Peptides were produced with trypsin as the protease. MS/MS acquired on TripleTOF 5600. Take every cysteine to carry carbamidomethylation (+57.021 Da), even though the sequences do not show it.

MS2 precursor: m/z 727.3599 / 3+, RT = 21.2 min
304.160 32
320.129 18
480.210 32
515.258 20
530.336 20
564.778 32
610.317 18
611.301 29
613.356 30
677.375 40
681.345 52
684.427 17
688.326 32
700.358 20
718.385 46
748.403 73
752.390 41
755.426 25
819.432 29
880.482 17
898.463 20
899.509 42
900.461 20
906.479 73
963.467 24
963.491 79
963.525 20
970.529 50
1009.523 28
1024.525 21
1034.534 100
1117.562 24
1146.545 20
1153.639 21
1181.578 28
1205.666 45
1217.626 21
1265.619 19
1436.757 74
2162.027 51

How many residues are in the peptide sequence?
21 amino acid residues.

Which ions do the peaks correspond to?
304.160 y2; 320.129 int(TM[Oxidation]A); 530.336 y4; 610.317 b6-H2O; 611.301 b6-NH3; 677.375 y5; 681.345 b7-H2O; 748.403 y6; 752.390 b8-H2O; 819.432 y7; 898.463 b9; 906.479 y8; 963.491 y9; 970.529 y10-CH4SO; 1034.534 y10; 1117.562 y11-CH4SO; 1146.545 b11; 1181.578 y11

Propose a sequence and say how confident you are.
{"QVATDLAAQTM[Oxidation]AGSAAM[Oxidation]LLER": "99%"}

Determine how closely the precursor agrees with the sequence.
Error in ppm: -1.6 (calculated m/z 727.3610).